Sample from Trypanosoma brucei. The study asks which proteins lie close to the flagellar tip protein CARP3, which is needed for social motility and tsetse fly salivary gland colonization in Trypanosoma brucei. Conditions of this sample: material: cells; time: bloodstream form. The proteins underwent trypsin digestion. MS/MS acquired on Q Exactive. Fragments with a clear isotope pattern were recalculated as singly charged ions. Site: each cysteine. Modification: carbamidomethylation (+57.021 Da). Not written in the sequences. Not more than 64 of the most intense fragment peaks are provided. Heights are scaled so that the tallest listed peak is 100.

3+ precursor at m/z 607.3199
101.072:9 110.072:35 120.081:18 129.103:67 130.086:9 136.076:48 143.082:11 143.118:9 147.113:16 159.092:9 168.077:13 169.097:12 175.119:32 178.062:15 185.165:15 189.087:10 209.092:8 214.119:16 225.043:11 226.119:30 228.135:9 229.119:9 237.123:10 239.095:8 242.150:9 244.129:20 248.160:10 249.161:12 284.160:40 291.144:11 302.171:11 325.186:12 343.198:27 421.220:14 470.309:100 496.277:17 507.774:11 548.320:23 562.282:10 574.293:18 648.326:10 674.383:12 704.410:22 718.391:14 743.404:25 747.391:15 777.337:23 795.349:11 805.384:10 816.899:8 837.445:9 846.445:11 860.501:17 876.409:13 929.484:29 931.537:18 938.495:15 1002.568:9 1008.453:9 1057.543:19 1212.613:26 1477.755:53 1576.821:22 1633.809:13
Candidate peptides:
- DKVPSHVQWSADPVVR [0.90]
PTMs: none
Mass error: +0.1 ppm
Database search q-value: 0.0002
Organism: Trypanosoma brucei
Observed mass: 1818.938 Da
Order taken from the database: D1-K2, P4-V7, S10-D12, P13-V15
Labelled peaks: 101.07 imm. Q; 110.07 imm. H; 159.09 imm. W; 175.12 y1; 226.12 b2-H2O; 244.13 b2; 284.16 internal-VPS; 325.19 b3-H2O; 343.20 b3; 421.22 internal-VPSH; 470.31 y4; 743.40 y7; 929.48 y8; 1057.54 y9; 1477.76 y13; 1576.82 y14